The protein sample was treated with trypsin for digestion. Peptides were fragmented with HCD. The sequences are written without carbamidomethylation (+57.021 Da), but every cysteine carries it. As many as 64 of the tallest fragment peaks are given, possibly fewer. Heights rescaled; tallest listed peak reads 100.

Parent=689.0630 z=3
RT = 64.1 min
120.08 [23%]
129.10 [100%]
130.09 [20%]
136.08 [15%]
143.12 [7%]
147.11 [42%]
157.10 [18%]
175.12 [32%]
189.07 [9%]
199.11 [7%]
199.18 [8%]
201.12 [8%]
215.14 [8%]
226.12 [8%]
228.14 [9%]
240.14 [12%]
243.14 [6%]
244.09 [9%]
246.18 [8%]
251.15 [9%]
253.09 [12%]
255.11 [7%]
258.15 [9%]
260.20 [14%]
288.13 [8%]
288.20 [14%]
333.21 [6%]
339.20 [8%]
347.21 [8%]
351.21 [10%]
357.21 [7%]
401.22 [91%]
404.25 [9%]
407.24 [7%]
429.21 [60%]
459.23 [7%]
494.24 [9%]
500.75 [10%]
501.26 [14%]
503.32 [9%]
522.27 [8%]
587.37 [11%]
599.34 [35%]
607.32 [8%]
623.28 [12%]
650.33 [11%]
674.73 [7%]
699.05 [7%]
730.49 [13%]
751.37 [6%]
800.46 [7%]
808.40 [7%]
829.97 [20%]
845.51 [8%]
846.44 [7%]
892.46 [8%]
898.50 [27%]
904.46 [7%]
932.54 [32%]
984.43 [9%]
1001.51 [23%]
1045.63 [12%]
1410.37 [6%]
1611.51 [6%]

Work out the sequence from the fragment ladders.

The neutral mass of the precursor (m/z 689.0630, 3+) is 2064.167 Da.

y fragments, read from the C-terminus, starting with one water and one proton (19.018):
y1 147.11: +128.09 = K
y2 246.18: +99.07 = V
y3 333.21: +87.03 = S
y4 404.25: +71.04 = A
y5 503.32: +99.07 = V
y7 730.49: +227.17 = a gap that fits K + V (order open)
y8 845.51: +115.02 = D
y9 932.54: +87.03 = S
y10 1045.63: +113.09 = L/I
Difference between MH+ and the last y ion: 1019.54 = an unread stretch

b series, N-terminal end first, starting from the mass of a proton (1.007):
b? 157.10: +156.09 = a gap that fits R, or G + V (order open)
b? 407.24: +250.14 = a gap that fits H + L/I (order open)
b? 522.27: +115.03 = D
b? 650.33: +128.06 = Q
b? 892.46: +242.13 = a gap that fits E + L/I, or K + N (order open)

b 892.46 plus y 1045.63 differs from the neutral mass plus two protons by 128.09 = K

Together the steps give <156.09><250.14>DQ<242.13>KLSD<227.17>VASVK, with each open stretch written as its mass. Leu and Ile weigh the same, so both are written L.

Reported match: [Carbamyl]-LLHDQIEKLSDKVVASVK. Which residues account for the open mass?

[Carbamyl]-L accounts for the 156.09 gap (calc. 156.090).
LH accounts for the 250.14 gap (calc. 250.143).
IE accounts for the 242.13 gap (calc. 242.127).
KV accounts for the 227.17 gap (calc. 227.163).
Its calculated mass is 2064.158 Da, and the precursor gives 2064.167.

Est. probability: 0.99
Annotated peaks:
129.10,a1
130.09,y1-NH3
147.11,y1
157.10,b1
240.14,internal VAS-H2O
246.18,y2
258.15,internal VAS
333.21,y3
357.21,internal VVAS
404.25,y4
407.24,b3
494.24,internal LHDQ
503.32,y5
522.27,b4
587.37,y11 2+
599.34,y16 3+
650.33,b5
730.49,y7
829.97,y15 2+
845.51,y8
892.46,b7
898.50,y16 2+
932.54,y9
1045.63,y10